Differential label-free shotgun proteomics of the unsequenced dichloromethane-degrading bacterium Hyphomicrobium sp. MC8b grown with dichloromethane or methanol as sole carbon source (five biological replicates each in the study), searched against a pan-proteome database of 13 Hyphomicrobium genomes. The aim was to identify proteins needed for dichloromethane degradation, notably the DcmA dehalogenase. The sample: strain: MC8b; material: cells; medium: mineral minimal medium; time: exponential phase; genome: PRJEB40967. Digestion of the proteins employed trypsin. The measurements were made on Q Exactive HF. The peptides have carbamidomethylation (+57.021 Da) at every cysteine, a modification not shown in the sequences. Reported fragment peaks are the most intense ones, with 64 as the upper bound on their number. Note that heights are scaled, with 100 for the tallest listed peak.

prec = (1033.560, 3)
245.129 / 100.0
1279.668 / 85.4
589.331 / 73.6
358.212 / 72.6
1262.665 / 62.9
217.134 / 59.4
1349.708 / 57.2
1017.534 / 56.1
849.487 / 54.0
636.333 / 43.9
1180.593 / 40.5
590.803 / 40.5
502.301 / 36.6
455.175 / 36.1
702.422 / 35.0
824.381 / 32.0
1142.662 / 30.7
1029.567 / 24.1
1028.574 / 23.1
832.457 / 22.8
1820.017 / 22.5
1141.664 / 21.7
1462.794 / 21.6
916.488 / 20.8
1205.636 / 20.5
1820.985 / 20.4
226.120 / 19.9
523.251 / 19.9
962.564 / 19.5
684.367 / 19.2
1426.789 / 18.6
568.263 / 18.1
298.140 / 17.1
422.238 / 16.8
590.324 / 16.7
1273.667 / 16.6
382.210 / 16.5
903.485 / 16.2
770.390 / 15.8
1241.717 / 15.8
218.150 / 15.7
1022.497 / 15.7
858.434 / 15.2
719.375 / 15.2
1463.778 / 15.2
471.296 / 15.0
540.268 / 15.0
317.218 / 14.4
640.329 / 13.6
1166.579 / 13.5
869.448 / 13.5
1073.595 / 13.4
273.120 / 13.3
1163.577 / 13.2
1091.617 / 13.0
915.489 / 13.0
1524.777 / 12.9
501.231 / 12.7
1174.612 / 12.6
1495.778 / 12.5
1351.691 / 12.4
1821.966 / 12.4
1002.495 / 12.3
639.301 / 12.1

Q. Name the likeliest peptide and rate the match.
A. LPEAPQPVANYVPFLISGDQLFISGQVAK 99%

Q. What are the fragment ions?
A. 218.15 [y2], 317.22 [y3], 502.30 [y5], 589.33 [y6], 702.42 [y7], 849.49 [y8], 962.56 [y9], 1205.64 [y11], 1262.67 [y12], 1349.71 [y13], 1462.79 [y14], 1820.02 [y17], 636.33 [b6], 832.46 [b8], 903.49 [b9], 1017.53 [b10], 1180.59 [b11], 1279.67 [b12], 1073.60 [y10-NH3], 1163.58 [b11-NH3], 217.13 [internal-PF-CO], 226.12 [internal-PQ], 245.13 [internal-PF], 273.12 [internal-SGQ], 298.14 [internal-PEA], 358.21 [internal-PFL], 382.21 [internal-PVAN], 422.24 [internal-PQPV], 471.30 [internal-PFLI], 523.25 [internal-PEAPQ]

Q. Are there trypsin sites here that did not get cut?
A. None were missed.

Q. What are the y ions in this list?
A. y2, y3, y5, y6, y7, y8, y9, y11, y12, y13, y14 and y17.